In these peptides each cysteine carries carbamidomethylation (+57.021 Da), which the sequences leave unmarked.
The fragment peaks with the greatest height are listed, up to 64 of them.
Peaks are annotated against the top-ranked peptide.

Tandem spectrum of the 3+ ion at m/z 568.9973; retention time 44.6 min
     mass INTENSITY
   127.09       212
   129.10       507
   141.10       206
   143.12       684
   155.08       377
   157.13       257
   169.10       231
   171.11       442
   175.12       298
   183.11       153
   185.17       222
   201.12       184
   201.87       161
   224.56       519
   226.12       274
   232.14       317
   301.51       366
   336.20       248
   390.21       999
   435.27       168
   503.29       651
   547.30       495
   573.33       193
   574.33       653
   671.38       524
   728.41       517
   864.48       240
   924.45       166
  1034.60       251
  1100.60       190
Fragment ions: 127.09 [int. GP-CO], 141.10 [int. PA-CO], 143.12 [a2], 155.08 [int. GP], 169.10 [int. PA], 171.11 [b2], 175.12 [y1], 226.12 [int. GPA], 336.20 [y7²⁺], 390.21 [y4], 435.27 [int. IAIH], 503.29 [y5], 574.33 [y6], 671.38 [y7], 728.41 [y8], 864.48 [b9], 1034.60 [b11], 1100.60 [y12]
Leading candidate: AVIAIHSTALGPALGGTR (0.99)
PTMs: none | Calculated mass: 1703.9683 Da | Mass error: +1.1 ppm | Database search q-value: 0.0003 | Protein's organism: Streptomyces peucetius | Precursor neutral mass: 1703.970 Da

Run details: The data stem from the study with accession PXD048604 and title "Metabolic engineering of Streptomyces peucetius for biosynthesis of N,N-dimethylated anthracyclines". The sample under study is from Streptomyces peucetius subsp. caesius. Enzymatic digestion was performed using trypsin. Spectra were recorded on Q Exactive HF using HCD fragmentation.